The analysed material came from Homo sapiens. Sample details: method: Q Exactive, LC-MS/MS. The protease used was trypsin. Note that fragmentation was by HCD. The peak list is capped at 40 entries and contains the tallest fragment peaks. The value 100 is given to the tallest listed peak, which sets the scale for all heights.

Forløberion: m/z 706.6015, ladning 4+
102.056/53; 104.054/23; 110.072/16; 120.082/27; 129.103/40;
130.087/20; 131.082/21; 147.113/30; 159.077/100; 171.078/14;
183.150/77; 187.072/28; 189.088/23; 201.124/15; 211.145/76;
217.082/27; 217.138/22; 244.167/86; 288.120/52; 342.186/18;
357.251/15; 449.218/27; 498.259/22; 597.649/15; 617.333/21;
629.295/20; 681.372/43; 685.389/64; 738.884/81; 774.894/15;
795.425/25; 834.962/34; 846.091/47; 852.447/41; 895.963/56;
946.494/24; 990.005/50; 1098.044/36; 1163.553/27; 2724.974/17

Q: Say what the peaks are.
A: 147.113 = y1, 244.167 = y2, 357.251 = y3, 681.372 = y12++, 738.884 = y13++, 795.425 = y14++, 852.447 = y15++, 895.963 = y16++, 597.649 = y16+++, 946.494 = y17++, 990.005 = y18++, 1098.044 = y20++, 1163.553 = y21++, 846.091 = y23+++, 159.077 = b2, 288.120 = b3, 498.259 = b5, 629.295 = b6, 129.103 = y1-H2O, 130.087 = y1-NH3, 131.082 = a2, 171.078 = ST-H2O internal, 183.150 = PL-CO internal, 187.072 = GE internal, 189.088 = ST internal, 211.145 = PL internal, 217.082 = SE internal, 342.186 = PLM internal, 102.056 = imm(E), 104.054 = imm(M), 110.072 = imm(H)

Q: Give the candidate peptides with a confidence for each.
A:
* TGEPLMSESTSNIDQGPRDHSVQLPK (almost certain)

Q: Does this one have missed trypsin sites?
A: The chain stayed uncut after R18, which makes 1.

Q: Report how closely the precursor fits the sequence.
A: That is an error of +9.3 ppm, since the calculated m/z is 706.5949.

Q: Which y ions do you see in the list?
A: y1, y2, y3, y12, y13, y14, y15, y16, y17, y18, y20, y21 and y23.